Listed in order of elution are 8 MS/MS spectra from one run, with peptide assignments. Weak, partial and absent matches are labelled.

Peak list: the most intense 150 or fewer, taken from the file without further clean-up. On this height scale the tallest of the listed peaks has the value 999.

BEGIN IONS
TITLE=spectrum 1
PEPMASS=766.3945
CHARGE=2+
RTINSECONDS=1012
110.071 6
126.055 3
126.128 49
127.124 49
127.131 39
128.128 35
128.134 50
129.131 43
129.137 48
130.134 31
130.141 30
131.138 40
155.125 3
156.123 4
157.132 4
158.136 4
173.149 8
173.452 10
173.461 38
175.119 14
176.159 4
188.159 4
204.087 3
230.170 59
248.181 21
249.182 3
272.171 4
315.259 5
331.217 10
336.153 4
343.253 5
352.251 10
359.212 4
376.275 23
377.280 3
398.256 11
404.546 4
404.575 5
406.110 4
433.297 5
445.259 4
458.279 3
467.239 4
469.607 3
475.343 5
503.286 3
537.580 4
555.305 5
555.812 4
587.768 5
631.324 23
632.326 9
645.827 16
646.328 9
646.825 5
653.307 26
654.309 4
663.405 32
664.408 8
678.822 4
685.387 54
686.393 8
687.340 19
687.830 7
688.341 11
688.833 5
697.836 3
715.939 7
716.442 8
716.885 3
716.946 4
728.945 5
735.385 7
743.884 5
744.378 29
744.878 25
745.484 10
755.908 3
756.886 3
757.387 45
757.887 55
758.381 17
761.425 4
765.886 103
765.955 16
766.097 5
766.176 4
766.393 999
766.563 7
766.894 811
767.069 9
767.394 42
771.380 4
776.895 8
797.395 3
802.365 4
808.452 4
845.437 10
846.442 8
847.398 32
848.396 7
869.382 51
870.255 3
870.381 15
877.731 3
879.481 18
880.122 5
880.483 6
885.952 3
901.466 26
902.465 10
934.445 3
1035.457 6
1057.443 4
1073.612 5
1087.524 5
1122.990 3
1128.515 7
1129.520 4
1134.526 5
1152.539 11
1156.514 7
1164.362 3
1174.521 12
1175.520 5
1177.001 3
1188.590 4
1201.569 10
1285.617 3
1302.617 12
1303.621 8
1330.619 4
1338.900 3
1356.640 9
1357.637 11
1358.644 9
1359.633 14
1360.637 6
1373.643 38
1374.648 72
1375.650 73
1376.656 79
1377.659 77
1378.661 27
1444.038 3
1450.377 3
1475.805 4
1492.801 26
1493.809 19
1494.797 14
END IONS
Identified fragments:
* 126.128 = reporter ion
* 127.124 = reporter ion
* 127.131 = reporter ion
* 128.128 = reporter ion
* 128.134 = reporter ion
* 129.131 = reporter ion
* 129.137 = reporter ion
* 130.134 = reporter ion
* 130.141 = reporter ion
* 131.138 = reporter ion
* 230.170 = intact tag
* 331.217 = b1
* 376.275 = y1
* 377.280 = y1 M+1
* 445.259 = b2
* 475.343 = y2
* 631.324 = b4
* 632.326 = b4 M+1
* 663.405 = y4
* 664.408 = y4 M+1
* 757.387 = precursor-H2O 2+
* 757.887 = precursor-NH3 2+
* 766.393 = precursor 2+
* 766.894 = precursor 2+ M+1
* 767.394 = precursor 2+ M+2
* 869.382 = b6
* 870.381 = b6 M+1
* 901.466 = y6
* 902.465 = y6 M+1
* 1057.443 = b8
* 1087.524 = y8
* 1128.515 = a9
* 1129.520 = a9 M+1
* 1156.514 = b9
* 1201.569 = y9
Proposed peptides:
* [TMT6plex]-TNADTDGMVK[TMT6plex] with a sodium ion in place of a proton (+21.982 Da) (unlocalised) - strong, 90%

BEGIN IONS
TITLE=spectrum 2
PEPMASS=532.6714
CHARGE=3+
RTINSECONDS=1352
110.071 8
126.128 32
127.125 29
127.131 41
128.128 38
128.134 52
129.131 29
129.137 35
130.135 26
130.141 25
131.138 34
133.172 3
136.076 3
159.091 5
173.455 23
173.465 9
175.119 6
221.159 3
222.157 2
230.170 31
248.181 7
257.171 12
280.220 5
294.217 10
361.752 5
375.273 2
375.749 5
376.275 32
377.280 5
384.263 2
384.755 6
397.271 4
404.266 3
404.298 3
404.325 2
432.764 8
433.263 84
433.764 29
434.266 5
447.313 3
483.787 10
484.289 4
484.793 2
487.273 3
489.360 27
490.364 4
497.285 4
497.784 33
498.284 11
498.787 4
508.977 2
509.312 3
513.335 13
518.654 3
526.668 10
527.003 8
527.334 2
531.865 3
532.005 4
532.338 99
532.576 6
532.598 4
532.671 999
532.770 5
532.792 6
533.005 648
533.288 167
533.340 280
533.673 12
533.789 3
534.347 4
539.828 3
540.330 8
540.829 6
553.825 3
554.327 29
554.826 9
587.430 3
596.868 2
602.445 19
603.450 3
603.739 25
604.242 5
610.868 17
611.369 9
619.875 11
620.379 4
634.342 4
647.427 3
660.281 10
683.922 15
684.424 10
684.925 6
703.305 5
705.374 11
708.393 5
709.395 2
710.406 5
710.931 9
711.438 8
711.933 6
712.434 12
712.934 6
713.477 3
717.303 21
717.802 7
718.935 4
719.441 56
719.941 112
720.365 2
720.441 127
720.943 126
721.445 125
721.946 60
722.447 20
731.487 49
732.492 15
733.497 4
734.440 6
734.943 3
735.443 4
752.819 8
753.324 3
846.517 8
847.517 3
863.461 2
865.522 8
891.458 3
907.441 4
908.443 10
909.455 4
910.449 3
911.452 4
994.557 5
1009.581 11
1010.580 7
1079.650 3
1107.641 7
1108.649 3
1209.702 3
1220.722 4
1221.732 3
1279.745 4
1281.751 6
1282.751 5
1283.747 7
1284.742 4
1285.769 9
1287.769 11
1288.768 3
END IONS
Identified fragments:
* 126.128 = reporter ion
* 127.125 = reporter ion
* 127.131 = reporter ion
* 128.128 = reporter ion
* 128.134 = reporter ion
* 129.131 = reporter ion
* 129.137 = reporter ion
* 130.135 = reporter ion
* 130.141 = reporter ion
* 131.138 = reporter ion
* 136.076 = imm. Y
* 230.170 = intact tag
* 294.217 = b1 2+
* 375.749 = b2 2+
* 376.275 = y1
* 377.280 = y1 M+1
* 433.263 = b3 2+
* 433.764 = b3 2+ M+1
* 434.266 = b3 2+ M+2
* 489.360 = y2
* 490.364 = y2 M+1
* 497.784 = b4 2+
* 498.284 = b4 2+ M+1
* 498.787 = b4 2+ M+2
* 526.668 = precursor-H2O 3+
* 527.003 = precursor-H2O 3+ M+1
* 527.334 = precursor-H2O 3+ M+2
* 532.671 = precursor 3+
* 533.005 = precursor 3+ M+1
* 533.340 = precursor 3+ M+2
* 533.673 = precursor 3+ M+3
* 554.327 = b5 2+
* 554.826 = b5 2+ M+1
* 587.430 = b1
* 602.445 = y3
* 603.450 = y3 M+1
* 610.868 = b6 2+
* 611.369 = b6 2+ M+1
* 713.477 = y4-H2O
* 731.487 = y4
* 732.492 = y4 M+1
* 733.497 = y4 M+2
* 846.517 = y5
* 847.517 = y5 M+1
* 865.522 = b3
* 994.557 = b4
* 1009.581 = y6
* 1010.580 = y6 M+1
* 1079.650 = a5
* 1107.641 = b5
* 1108.649 = b5 M+1
* 1220.722 = b6
* 1221.732 = b6 M+1
Proposed peptides:
* [TMT6plex]-K[TMT6plex]YN[Deamidated]ELLK[TMT6plex] - very strong, 99%
Modified residues: a TMT 6/10/11-plex tag on the N-terminus, a TMT 6/10/11-plex tag on K1, deamidation on N3 and a TMT 6/10/11-plex tag on K7

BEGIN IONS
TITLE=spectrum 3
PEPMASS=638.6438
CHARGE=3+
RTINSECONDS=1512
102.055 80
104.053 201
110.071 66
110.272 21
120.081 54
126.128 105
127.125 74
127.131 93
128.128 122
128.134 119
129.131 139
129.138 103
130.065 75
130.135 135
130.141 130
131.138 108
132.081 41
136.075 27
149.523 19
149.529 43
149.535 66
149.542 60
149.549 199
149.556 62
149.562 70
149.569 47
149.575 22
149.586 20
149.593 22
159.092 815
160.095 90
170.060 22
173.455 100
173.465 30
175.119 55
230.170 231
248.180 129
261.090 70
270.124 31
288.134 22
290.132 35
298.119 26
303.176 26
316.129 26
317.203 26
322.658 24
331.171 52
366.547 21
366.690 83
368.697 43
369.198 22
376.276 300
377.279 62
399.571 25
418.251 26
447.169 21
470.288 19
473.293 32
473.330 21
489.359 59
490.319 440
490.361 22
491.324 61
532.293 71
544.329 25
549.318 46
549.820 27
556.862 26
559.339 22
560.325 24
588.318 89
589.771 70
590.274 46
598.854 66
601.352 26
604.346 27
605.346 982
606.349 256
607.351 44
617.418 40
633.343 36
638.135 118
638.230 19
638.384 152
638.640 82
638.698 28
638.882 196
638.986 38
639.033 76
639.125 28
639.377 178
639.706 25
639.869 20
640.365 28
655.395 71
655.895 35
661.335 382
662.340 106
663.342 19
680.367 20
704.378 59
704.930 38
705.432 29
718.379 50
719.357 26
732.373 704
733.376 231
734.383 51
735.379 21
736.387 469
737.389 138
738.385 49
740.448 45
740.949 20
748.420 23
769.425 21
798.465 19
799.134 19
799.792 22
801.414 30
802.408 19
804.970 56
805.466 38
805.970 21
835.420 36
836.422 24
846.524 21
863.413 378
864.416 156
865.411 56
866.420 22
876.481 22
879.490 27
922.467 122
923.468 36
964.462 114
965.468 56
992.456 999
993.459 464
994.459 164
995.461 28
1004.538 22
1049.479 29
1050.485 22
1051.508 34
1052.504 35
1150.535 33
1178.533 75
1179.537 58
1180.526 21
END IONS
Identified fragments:
* 102.055 = imm. E
* 104.053 = imm. M
* 126.128 = reporter ion
* 127.125 = reporter ion
* 127.131 = reporter ion
* 128.128 = reporter ion
* 128.134 = reporter ion
* 129.131 = reporter ion
* 129.138 = reporter ion
* 130.135 = reporter ion
* 130.141 = reporter ion
* 131.138 = reporter ion
* 159.092 = imm. W
* 160.095 = imm. W M+1
* 230.170 = intact tag
* 261.090 = int ME
* 288.134 = int EW-CO
* 298.119 = int EW-H2O
* 303.176 = y3 2+
* 316.129 = int EW
* 317.203 = b1
* 368.697 = y4 2+
* 369.198 = y4 2+ M+1
* 376.276 = y1
* 377.279 = y1 M+1
* 418.251 = b2
* 447.169 = int MEW
* 473.293 = y2-NH3
* 490.319 = y2
* 491.324 = y2 M+1
* 532.293 = b3
* 588.318 = y3-NH3
* 605.346 = y3
* 606.349 = y3 M+1
* 607.351 = y3 M+2
* 633.343 = a4
* 638.640 = precursor 3+
* 661.335 = b4
* 662.340 = b4 M+1
* 663.342 = b4 M+2
* 704.378 = a5
* 718.379 = y4-H2O
* 719.357 = y4-NH3
* 732.373 = b5
* 733.376 = b5 M+1
* 734.383 = b5 M+2
* 736.387 = y4
* 737.389 = y4 M+1
* 835.420 = a6
* 836.422 = a6 M+1
* 863.413 = b6
* 864.416 = b6 M+1
* 922.467 = y5
* 923.468 = y5 M+1
* 964.462 = a7
* 965.468 = a7 M+1
* 992.456 = b7
* 993.459 = b7 M+1
* 994.459 = b7 M+2
* 995.461 = b7 M+3
* 1051.508 = y6
* 1052.504 = y6 M+1
* 1150.535 = a8
* 1178.533 = b8
* 1179.537 = b8 M+1
Proposed peptides:
* [TMT6plex]-STNEAMEWMN[Deamidated]NK[TMT6plex] - very strong, 99%
Modified residues: a TMT 6/10/11-plex tag on the N-terminus, deamidation on N10 and a TMT 6/10/11-plex tag on K12

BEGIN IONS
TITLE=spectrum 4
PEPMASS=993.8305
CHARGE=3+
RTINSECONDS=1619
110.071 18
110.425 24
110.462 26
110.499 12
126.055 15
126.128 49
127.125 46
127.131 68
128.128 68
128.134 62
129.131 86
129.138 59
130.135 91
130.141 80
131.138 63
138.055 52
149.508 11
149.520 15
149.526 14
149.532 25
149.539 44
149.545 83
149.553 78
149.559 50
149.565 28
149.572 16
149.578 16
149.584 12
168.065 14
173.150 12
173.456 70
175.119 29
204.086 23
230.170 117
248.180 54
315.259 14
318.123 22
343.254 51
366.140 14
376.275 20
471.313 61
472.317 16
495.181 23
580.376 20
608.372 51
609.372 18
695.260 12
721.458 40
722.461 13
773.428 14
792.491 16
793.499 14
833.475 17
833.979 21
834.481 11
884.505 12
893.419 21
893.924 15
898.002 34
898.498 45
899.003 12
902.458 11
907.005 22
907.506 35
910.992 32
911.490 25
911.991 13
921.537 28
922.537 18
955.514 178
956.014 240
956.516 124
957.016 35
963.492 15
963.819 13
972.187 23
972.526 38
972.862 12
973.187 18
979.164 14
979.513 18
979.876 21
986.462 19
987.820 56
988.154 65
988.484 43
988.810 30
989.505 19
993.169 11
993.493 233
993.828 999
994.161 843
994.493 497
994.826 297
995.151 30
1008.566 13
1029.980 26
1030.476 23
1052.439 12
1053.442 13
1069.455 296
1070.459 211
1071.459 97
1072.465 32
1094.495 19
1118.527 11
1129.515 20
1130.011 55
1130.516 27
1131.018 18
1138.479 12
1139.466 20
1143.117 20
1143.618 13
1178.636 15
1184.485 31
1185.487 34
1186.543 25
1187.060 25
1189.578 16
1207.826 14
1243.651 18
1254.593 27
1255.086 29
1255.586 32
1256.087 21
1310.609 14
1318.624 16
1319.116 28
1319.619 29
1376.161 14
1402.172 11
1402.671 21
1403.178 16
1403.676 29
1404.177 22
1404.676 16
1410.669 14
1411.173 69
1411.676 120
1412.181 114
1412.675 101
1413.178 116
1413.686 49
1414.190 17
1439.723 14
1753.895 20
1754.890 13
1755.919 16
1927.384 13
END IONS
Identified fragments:
* 110.071 = imm. H
* 126.128 = reporter ion
* 127.125 = reporter ion
* 127.131 = reporter ion
* 128.128 = reporter ion
* 128.134 = reporter ion
* 129.131 = reporter ion
* 129.138 = reporter ion
* 130.135 = reporter ion
* 130.141 = reporter ion
* 131.138 = reporter ion
* 175.119 = y1
* 230.170 = intact tag
* 315.259 = a1
* 318.123 = y2-NH3
* 343.254 = b1
* 471.313 = b2
* 472.317 = b2 M+1
* 495.181 = y3
* 580.376 = a3
* 608.372 = b3
* 609.372 = b3 M+1
* 695.260 = y5
* 721.458 = b4
* 722.461 = b4 M+1
* 792.491 = b5
* 793.499 = b5 M+1
* 833.475 = b11 2+
* 833.979 = b11 2+ M+1
* 834.481 = b11 2+ M+2
* 898.002 = b12 2+
* 898.498 = b12 2+ M+1
* 899.003 = b12 2+ M+2
* 921.537 = b6
* 922.537 = b6 M+1
* 955.514 = b13 2+
* 956.014 = b13 2+ M+1
* 956.516 = b13 2+ M+2
* 957.016 = b13 2+ M+3
* 987.820 = precursor-NH3 3+
* 988.154 = precursor-NH3 3+ M+1
* 988.484 = precursor-NH3 3+ M+2
* 988.810 = precursor-NH3 3+ M+3
* 993.493 = precursor 3+
* 993.828 = precursor 3+ M+1
* 994.161 = precursor 3+ M+2
* 994.493 = precursor 3+ M+3
* 1008.566 = b7
* 1052.439 = y9-NH3
* 1053.442 = y9-NH3 M+1
* 1069.455 = y9
* 1070.459 = y9 M+1
* 1071.459 = y9 M+2
* 1072.465 = y9 M+3
* 1129.515 = y18 2+
* 1130.011 = y18 2+ M+1
* 1130.516 = y18 2+ M+2
* 1131.018 = y18 2+ M+3
* 1184.485 = y10
* 1185.487 = y10 M+1
* 1254.593 = y20 2+
* 1255.086 = y20 2+ M+1
* 1255.586 = y20 2+ M+2
* 1256.087 = y20 2+ M+3
* 1318.624 = y21 2+
* 1319.116 = y21 2+ M+1
* 1319.619 = y21 2+ M+2
Proposed peptides:
* [TMT6plex]-LQHLAESWGGK[TMT6plex]EN[Deamidated]GFGLAEC[Carbamidomethyl]C[Carbamidomethyl]R picked at isotope +1 - strong, 90%
Modified residues: a TMT 6/10/11-plex tag on the N-terminus, a TMT 6/10/11-plex tag on K11, deamidation on N13, carbamidomethylation on C20 and carbamidomethylation on C21

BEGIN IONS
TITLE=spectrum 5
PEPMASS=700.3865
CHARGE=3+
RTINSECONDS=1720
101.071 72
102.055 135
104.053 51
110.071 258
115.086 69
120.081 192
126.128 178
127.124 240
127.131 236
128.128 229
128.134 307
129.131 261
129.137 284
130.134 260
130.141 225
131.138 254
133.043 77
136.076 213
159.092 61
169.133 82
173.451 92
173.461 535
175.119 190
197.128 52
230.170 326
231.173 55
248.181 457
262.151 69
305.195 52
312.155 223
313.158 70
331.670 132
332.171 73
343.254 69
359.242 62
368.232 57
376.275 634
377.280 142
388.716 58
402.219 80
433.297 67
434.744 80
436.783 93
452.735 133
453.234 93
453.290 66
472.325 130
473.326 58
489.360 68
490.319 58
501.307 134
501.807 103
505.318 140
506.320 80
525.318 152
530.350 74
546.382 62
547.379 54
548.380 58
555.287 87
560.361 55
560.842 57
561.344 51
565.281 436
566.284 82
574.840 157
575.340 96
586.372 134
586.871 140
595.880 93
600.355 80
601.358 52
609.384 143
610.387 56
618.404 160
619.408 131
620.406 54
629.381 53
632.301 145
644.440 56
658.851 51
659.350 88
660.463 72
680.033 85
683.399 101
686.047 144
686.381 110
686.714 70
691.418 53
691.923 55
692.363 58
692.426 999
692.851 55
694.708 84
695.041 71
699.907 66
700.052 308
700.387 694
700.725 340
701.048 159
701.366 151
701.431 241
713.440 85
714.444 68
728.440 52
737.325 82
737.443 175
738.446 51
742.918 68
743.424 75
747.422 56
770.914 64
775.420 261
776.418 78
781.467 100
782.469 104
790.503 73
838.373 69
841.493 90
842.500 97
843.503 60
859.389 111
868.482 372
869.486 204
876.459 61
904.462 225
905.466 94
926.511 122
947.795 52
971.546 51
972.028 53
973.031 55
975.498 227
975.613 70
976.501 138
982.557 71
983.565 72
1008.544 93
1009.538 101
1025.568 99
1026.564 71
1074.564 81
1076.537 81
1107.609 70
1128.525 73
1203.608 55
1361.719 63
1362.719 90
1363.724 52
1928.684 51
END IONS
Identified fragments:
* 101.071 = imm. Q
* 102.055 = imm. E
* 104.053 = imm. M
* 110.071 = imm. H
* 126.128 = reporter ion
* 127.124 = reporter ion
* 127.131 = reporter ion
* 128.128 = reporter ion
* 128.134 = reporter ion
* 129.131 = reporter ion
* 129.137 = reporter ion
* 130.134 = reporter ion
* 130.141 = reporter ion
* 131.138 = reporter ion
* 136.076 = imm. Y
* 175.119 = y1
* 230.170 = intact tag
* 231.173 = intact tag M+1
* 305.195 = y5 2+
* 359.242 = y3
* 402.219 = b2
* 434.744 = y7 2+
* 472.325 = y4
* 473.326 = y4 M+1
* 565.281 = b3
* 566.284 = b3 M+1
* 609.384 = y5
* 610.387 = y5 M+1
* 700.052 = precursor 3+
* 700.387 = precursor 3+ M+1
* 700.725 = precursor 3+ M+2
* 737.443 = y6
* 738.446 = y6 M+1
* 747.422 = a5
* 775.420 = b5
* 776.418 = b5 M+1
* 868.482 = y7
* 869.486 = y7 M+1
* 904.462 = b6
* 905.466 = b6 M+1
* 975.498 = b7
* 976.501 = b7 M+1
* 1074.564 = b8
* 1361.719 = b10
* 1362.719 = b10 M+1
* 1363.724 = b10 M+2
Proposed peptides:
* [TMT6plex]-GDYPLEAVRMQHLIAR picked at isotope +1 - very strong, 99%
Modified residues: a TMT 6/10/11-plex tag on the N-terminus

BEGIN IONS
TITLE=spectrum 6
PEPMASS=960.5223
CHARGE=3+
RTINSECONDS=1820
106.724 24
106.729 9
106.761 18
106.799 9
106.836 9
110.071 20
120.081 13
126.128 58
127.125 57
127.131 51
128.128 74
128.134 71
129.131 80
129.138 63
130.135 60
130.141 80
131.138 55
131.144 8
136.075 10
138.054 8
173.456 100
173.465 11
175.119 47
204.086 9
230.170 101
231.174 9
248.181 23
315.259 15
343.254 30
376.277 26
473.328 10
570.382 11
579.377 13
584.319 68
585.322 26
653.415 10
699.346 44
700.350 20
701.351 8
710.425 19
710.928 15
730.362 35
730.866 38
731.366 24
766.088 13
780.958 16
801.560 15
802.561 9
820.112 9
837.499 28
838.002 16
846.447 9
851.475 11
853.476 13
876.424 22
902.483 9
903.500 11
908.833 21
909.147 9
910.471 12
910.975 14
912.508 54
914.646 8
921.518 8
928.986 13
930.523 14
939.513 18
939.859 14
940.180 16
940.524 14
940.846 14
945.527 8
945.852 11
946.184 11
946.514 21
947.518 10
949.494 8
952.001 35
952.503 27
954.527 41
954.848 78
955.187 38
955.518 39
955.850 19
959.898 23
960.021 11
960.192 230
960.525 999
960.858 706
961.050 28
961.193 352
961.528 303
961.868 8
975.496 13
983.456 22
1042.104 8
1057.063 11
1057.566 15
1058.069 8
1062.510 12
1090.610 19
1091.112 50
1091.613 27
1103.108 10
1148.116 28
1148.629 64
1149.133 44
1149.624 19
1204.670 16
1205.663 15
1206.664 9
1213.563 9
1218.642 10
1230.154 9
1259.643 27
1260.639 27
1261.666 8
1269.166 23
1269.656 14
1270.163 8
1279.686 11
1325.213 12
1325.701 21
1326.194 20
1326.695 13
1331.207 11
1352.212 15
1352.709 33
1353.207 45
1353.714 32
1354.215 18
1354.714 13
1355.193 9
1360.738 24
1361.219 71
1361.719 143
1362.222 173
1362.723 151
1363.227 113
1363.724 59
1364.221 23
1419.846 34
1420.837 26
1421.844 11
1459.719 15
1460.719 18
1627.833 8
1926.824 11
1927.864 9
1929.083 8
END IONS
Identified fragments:
* 120.081 = imm. F
* 126.128 = reporter ion
* 127.125 = reporter ion
* 127.131 = reporter ion
* 128.128 = reporter ion
* 128.134 = reporter ion
* 129.131 = reporter ion
* 129.138 = reporter ion
* 130.135 = reporter ion
* 130.141 = reporter ion
* 131.138 = reporter ion
* 131.144 = reporter ion
* 136.075 = imm. Y
* 175.119 = y1
* 230.170 = intact tag
* 231.174 = intact tag M+1
* 315.259 = a1
* 343.254 = b1
* 579.377 = b6 2+
* 584.319 = y4
* 585.322 = y4 M+1
* 699.346 = y5
* 700.350 = y5 M+1
* 701.351 = y5 M+2
* 710.425 = b8 2+
* 710.928 = b8 2+ M+1
* 730.362 = y9 2+
* 730.866 = y9 2+ M+1
* 731.366 = y9 2+ M+2
* 801.560 = b3
* 802.561 = b3 M+1
* 914.646 = b4
* 960.192 = precursor 3+
* 960.525 = precursor 3+ M+1
* 960.858 = precursor 3+ M+2
* 961.193 = precursor 3+ M+3
* 1090.610 = b12 2+
* 1091.112 = b12 2+ M+1
* 1091.613 = b12 2+ M+2
* 1148.116 = b13 2+
* 1259.643 = y16-H2O 2+
* 1419.846 = b8
* 1459.719 = y9
* 1460.719 = y9 M+1
Proposed peptides:
* [TMT6plex]-ITK[TMT6plex]LGWFDC[Carbamidomethyl]QK[TMT6plex]DDYVFR picked at isotope +1 - moderate, 75%
* [TMT6plex]-ITK[TMT6plex]LGWFDC[Carbamidomethyl]Q[Deamidated]K[TMT6plex]DDYVFR - very weak, 25%
A deamidated peptide is hard to tell from a heavier isotope of the unmodified one.

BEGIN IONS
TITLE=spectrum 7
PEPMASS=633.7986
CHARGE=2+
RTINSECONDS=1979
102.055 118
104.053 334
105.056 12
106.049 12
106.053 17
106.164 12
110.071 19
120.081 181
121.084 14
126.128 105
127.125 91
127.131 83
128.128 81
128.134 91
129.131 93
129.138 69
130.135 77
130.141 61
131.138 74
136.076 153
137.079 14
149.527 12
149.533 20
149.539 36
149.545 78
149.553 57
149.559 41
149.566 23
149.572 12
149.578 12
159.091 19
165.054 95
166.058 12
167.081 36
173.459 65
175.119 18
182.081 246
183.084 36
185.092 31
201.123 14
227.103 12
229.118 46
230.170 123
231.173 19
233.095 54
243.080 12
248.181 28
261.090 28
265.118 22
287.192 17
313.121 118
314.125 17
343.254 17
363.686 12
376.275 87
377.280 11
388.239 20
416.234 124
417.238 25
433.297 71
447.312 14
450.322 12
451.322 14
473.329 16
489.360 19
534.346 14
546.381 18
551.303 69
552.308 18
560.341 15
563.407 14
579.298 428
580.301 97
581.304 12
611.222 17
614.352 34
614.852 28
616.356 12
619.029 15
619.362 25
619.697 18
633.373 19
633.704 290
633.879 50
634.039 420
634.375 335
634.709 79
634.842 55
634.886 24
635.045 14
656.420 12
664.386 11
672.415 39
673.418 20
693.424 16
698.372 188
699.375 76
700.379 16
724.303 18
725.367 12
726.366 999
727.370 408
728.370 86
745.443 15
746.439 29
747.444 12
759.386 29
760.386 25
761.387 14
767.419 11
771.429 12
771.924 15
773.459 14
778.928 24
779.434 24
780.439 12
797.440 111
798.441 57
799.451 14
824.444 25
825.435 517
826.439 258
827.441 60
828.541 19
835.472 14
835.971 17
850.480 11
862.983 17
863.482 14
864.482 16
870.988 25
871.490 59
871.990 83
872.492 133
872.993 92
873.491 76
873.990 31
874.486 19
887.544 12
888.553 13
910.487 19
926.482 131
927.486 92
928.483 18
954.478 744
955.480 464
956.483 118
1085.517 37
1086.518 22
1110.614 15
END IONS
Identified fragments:
* 102.055 = imm. E
* 104.053 = imm. M
* 105.056 = imm. M M+1
* 120.081 = imm. F
* 121.084 = imm. F M+1
* 126.128 = reporter ion
* 127.125 = reporter ion
* 127.131 = reporter ion
* 128.128 = reporter ion
* 128.134 = reporter ion
* 129.131 = reporter ion
* 129.138 = reporter ion
* 130.135 = reporter ion
* 130.141 = reporter ion
* 131.138 = reporter ion
* 136.076 = imm. Y
* 137.079 = imm. Y M+1
* 182.081 = y1
* 183.084 = y1 M+1
* 201.123 = int VE-CO
* 229.118 = int VE
* 230.170 = intact tag
* 231.173 = intact tag M+1
* 233.095 = int EM-CO
* 243.080 = int EM-H2O
* 261.090 = int EM
* 287.192 = b1
* 313.121 = y2
* 314.125 = y2 M+1
* 388.239 = a2
* 416.234 = b2
* 417.238 = b2 M+1
* 551.303 = a3
* 552.308 = a3 M+1
* 579.298 = b3
* 580.301 = b3 M+1
* 581.304 = b3 M+2
* 698.372 = a4
* 699.375 = a4 M+1
* 700.379 = a4 M+2
* 726.366 = b4
* 727.370 = b4 M+1
* 728.370 = b4 M+2
* 797.440 = a5
* 798.441 = a5 M+1
* 799.451 = a5 M+2
* 825.435 = b5
* 826.439 = b5 M+1
* 827.441 = b5 M+2
* 926.482 = a6
* 927.486 = a6 M+1
* 928.483 = a6 M+2
* 954.478 = b6
* 955.480 = b6 M+1
* 956.483 = b6 M+2
* 1085.517 = b7
* 1086.518 = b7 M+1
Proposed peptides:
* [TMT6plex]-GEYFVEMY - very strong, 99%
Modified residues: a TMT 6/10/11-plex tag on the N-terminus

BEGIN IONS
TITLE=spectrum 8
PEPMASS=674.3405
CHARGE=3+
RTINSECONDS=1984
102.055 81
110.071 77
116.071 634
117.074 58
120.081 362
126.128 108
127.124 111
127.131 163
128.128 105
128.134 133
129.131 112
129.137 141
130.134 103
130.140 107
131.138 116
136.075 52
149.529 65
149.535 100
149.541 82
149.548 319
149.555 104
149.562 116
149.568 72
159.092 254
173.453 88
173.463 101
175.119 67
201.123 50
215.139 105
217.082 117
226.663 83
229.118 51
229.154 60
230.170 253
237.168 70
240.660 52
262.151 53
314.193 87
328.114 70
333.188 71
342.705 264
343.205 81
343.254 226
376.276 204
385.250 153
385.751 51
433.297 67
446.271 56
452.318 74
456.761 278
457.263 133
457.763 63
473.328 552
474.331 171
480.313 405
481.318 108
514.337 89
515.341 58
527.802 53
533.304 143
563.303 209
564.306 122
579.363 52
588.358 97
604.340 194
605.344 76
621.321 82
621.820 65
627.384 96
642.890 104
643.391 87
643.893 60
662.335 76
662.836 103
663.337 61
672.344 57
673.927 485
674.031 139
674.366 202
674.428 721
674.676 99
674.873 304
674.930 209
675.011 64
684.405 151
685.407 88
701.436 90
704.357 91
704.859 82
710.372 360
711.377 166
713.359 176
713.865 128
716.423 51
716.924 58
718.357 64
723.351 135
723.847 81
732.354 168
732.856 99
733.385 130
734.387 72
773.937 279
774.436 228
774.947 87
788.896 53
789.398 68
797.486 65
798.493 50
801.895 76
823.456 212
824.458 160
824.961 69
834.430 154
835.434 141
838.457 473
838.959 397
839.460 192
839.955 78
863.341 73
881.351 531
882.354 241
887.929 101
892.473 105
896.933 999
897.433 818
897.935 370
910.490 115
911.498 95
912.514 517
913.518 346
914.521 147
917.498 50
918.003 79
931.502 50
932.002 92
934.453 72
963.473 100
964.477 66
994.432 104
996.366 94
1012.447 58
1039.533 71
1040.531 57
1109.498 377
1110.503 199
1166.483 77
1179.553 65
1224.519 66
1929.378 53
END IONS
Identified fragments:
* 110.071 = imm. H
* 116.071 = y1
* 117.074 = y1 M+1
* 120.081 = imm. F
* 126.128 = reporter ion
* 127.124 = reporter ion
* 127.131 = reporter ion
* 128.128 = reporter ion
* 128.134 = reporter ion
* 129.131 = reporter ion
* 129.137 = reporter ion
* 130.134 = reporter ion
* 130.140 = reporter ion
* 131.138 = reporter ion
* 229.154 = y2
* 230.170 = intact tag
* 240.660 = b2 2+
* 314.193 = b3 2+
* 328.114 = int DPD
* 342.705 = b4 2+
* 343.205 = b4 2+ M+1
* 343.254 = b1
* 452.318 = a2
* 456.761 = b6 2+
* 457.263 = b6 2+ M+1
* 457.763 = b6 2+ M+2
* 480.313 = b2
* 481.318 = b2 M+1
* 627.384 = b3
* 684.405 = b4
* 685.407 = b4 M+1
* 723.351 = b11-H2O 2+
* 723.847 = b11-H2O 2+ M+1
* 732.354 = b11 2+
* 732.856 = b11 2+ M+1
* 788.896 = b12 2+
* 789.398 = b12 2+ M+1
* 797.486 = b5
* 798.493 = b5 M+1
* 887.929 = b14-H2O 2+
* 896.933 = b14 2+
* 897.433 = b14 2+ M+1
* 897.935 = b14 2+ M+2
* 912.514 = b6
* 913.518 = b6 M+1
* 914.521 = b6 M+2
* 994.432 = y9-H2O
* 1012.447 = y9
* 1109.498 = y10
* 1110.503 = y10 M+1
* 1224.519 = y11
Proposed peptides:
* [TMT6plex]-LHFGIDPDDTTITDLP, carrying a sodium ion in place of a proton (+21.982 Da) at an undetermined site - strong, 90%

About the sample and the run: The sample was prepared from Homo sapiens. Experimental condition: material: sperm from semen; clinical group: normal. The peptides result from digestion with trypsin. Instrument and fragmentation method: Orbitrap Fusion, HCD.